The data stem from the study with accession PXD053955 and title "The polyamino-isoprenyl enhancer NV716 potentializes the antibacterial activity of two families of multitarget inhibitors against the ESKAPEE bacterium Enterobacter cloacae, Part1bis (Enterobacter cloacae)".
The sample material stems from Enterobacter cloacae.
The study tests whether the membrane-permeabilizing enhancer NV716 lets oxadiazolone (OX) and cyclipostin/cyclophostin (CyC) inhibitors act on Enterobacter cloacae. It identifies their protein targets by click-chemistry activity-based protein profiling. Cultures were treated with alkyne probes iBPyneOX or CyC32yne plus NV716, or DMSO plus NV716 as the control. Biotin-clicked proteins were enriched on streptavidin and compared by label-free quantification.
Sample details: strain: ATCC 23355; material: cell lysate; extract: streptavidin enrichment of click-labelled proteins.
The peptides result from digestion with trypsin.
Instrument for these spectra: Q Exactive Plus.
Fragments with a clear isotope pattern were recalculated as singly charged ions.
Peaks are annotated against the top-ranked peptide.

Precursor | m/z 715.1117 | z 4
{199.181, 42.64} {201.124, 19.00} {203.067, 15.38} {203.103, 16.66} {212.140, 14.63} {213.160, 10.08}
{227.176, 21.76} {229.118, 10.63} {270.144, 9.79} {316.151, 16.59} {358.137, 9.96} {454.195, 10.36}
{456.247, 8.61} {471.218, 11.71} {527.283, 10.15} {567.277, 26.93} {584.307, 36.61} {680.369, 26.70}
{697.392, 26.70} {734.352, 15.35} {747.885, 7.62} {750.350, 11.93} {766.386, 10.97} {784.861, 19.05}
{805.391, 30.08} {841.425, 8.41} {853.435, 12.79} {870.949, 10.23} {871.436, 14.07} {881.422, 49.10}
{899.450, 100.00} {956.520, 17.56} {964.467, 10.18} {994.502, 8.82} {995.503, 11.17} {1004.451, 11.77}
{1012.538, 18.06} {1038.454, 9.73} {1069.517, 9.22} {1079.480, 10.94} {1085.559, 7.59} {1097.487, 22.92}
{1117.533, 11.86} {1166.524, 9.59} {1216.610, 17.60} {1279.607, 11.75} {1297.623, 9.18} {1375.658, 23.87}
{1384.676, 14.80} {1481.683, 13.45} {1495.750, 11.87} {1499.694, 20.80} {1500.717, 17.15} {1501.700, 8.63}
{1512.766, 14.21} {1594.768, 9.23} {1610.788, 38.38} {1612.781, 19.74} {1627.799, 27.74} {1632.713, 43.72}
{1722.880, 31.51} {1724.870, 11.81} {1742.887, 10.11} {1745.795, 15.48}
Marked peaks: {"227.176": "b2 +LL", "456.247": "b4 +ND", "527.283": "b5 +A", "584.307": "b6 +G", "697.392": "b7 +I", "899.450": "b9 +SD", "1012.538": "b10 +I", "1512.766": "y13-H2O", "567.277": "b6-NH3", "680.369": "b7-NH3", "995.503": "b10-NH3", "199.181": "a2", "316.151": "ISD internal", "358.137": "NDAG internal"}
Putative peptide: LLNDAGISDILDSDLNNHSTISLTM[+57.0215]K
How sure: outside chance
Alternative assignments: LLNDAGISDILDSDLNNH[+57.0215]STISLTMK - outside chance; LLNDAGISDILDSD[+57.0215]LNNHSTISLTMK - outside chance; LLNDAGISDILD[+57.0215]SDLNNHSTISLTMK - outside chance
Localization is not certain.
Observed mass: 2856.418 Da